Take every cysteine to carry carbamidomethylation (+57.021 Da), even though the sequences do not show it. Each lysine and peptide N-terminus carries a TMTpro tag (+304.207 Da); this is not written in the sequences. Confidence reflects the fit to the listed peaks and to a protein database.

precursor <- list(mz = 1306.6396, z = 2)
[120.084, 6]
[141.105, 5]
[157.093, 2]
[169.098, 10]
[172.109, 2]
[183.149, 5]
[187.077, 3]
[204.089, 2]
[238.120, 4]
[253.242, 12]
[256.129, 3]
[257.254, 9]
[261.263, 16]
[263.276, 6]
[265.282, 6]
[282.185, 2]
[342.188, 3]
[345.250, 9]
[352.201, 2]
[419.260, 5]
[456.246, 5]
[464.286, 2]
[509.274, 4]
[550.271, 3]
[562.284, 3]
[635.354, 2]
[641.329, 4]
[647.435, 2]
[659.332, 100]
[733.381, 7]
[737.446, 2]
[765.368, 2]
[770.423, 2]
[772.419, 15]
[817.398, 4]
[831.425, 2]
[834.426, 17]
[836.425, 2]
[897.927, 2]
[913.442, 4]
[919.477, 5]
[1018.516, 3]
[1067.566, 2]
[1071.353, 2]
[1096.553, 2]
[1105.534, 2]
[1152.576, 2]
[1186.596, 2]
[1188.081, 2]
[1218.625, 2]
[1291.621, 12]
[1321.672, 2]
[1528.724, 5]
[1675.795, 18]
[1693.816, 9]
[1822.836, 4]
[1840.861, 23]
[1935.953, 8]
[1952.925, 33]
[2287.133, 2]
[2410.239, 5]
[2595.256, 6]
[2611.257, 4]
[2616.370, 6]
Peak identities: {"y7": 659.332, "b15": 1840.861, "b14-H2O": 1675.795, "b5": 834.426, "y8": 772.419, "b10": 1291.621, "int(PA)": 169.098, "b14": 1693.816, "b16-H2O": 1935.953, "b4": 733.381, "b1": 419.260, "int(PASLS)": 456.246, "b13-H2O": 1528.724, "y9": 919.477, "int(TPG-H2O)": 238.120, "b5-NH3": 817.398, "y7-H2O": 641.329, "int(TFFL)": 509.274, "b15-H2O": 1822.836, "y6": 562.284, "int(TPG)": 256.129, "b7": 1018.516, "y13": 1321.672}
First choice: NQGETPSGDTPGTFFLPASLSAN
Probability: 0.90
Modified residues: only the fixed ones
Formula: C108[13C]7H175N27[15N]2O40
Theoretical neutral mass: 2611.2727 Da
Error: -3.1 ppm
Matched intensity: 59%
Bonds covered: 9 of 22
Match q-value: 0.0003
Observed mass: 2611.265 Da
Cleavage: one end was not made by the enzyme
Order taken from the database: Q2-E4, P6-S7, G8-T10, P11-F14, A18-N23

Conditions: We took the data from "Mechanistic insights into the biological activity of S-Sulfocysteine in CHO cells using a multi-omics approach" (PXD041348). Species sampled: Cricetulus griseus. Cleaved with trypsin. Which instrument? timsTOF Pro.